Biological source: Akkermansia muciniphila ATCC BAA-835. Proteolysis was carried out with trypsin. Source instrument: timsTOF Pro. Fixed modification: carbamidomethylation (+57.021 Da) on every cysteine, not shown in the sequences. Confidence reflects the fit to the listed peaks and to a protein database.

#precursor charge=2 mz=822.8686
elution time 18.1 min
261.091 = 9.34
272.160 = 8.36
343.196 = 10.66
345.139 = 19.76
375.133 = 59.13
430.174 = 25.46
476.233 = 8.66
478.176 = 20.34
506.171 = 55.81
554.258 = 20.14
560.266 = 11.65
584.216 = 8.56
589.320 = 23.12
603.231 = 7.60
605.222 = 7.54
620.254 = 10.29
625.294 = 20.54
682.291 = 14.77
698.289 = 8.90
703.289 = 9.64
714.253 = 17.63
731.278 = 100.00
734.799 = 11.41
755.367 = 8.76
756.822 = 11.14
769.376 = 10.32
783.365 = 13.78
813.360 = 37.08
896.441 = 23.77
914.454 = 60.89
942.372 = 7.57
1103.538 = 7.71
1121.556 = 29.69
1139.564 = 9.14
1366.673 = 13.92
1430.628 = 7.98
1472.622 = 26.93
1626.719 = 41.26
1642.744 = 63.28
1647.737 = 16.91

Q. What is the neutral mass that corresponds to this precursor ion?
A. 1643.723 Da, where the mass equals 2 times (m/z − 1.00728).

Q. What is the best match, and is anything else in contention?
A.
* MENMPQPNNLDAGTI: almost certain, 99%

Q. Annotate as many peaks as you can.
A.
261.091 b2
272.160 y3-H2O
343.196 y4-H2O
345.139 int DAGT
375.133 b3
476.233 y5
478.176 a4
506.171 b4
554.258 int PNNLD
589.320 y6
603.231 b5
625.294 int PNNLDA
703.289 a6
714.253 b6-NH3
731.278 b6
896.441 y9-H2O
914.454 y9
942.372 b8
1121.556 y11-H2O
1139.564 y11

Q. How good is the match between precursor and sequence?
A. Against the calculated m/z of 822.8714, the error is -3.5 ppm.

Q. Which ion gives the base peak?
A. m/z 731.278, ion b6, the first 6 residues (MENMPQ), charge 1+.

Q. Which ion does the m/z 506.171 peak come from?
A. The signal at m/z 506.171 is annotated b4: the first 4 residues (MENM), charge 1+.

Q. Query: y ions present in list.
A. y5, y6, y9 and y11.